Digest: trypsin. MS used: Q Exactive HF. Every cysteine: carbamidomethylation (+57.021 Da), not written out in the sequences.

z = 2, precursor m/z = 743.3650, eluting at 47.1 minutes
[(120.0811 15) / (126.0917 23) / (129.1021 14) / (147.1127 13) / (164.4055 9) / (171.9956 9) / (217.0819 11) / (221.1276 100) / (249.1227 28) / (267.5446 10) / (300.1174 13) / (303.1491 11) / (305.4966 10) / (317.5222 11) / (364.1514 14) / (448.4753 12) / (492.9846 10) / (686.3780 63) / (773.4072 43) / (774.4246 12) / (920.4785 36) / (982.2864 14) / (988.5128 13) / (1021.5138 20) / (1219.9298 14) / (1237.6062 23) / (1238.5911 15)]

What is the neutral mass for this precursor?
The expression (m/z − 1.00728) × 2 evaluates to 1484.715 Da.

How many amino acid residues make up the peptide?
A total of 13 residues.

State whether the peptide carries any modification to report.
Yep: acetylation on K12.

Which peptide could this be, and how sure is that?
TFDTTFSPNTGK(ac)K
Confidence: firm, 98%

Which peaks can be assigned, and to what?
120.08 -> immonium F, 126.09 -> immonium K(ac)-NH3, 129.10 -> y1-H2O, 147.11 -> y1, 217.08 -> internal DT, 221.13 -> a2, 249.12 -> b2, 364.15 -> b3, 686.38 -> y6, 773.41 -> y7, 920.48 -> y8, 1021.51 -> y9, 1237.61 -> y11